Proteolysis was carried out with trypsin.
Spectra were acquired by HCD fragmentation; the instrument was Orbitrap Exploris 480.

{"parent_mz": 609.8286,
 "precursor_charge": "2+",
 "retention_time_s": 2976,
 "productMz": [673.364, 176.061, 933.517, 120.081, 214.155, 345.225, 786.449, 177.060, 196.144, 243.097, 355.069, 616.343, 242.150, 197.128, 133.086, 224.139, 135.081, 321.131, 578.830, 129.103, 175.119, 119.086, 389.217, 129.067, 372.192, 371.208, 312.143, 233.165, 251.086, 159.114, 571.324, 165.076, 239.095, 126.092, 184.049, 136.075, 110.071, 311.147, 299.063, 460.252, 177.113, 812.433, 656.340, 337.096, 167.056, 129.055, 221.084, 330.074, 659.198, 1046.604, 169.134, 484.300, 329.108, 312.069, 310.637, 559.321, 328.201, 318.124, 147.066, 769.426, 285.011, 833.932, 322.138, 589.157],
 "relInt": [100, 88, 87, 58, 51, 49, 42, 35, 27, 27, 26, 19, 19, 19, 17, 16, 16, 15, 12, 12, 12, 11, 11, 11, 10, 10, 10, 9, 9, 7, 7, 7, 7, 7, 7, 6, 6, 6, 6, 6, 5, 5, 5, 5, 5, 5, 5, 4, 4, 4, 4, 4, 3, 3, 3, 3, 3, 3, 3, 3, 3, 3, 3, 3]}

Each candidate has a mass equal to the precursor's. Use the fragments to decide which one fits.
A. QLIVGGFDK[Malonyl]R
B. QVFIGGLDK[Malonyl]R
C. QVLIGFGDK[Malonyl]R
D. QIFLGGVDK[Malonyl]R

D; QIFLGGVDK[Malonyl]R. Matched b and y ions by option: 3 for A, 2 for B, 2 for C and 5 for D.

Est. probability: 90%
Assigned peaks: F immonium at 120.081 | y1 at 175.119 | a2 at 214.155 | b2-H2O at 224.139 | b2 at 242.150 | b3-H2O at 371.208 | b3-NH3 at 372.192 | b3 at 389.217 | b5 at 559.321 | b6 at 616.343 | b8-H2O at 812.433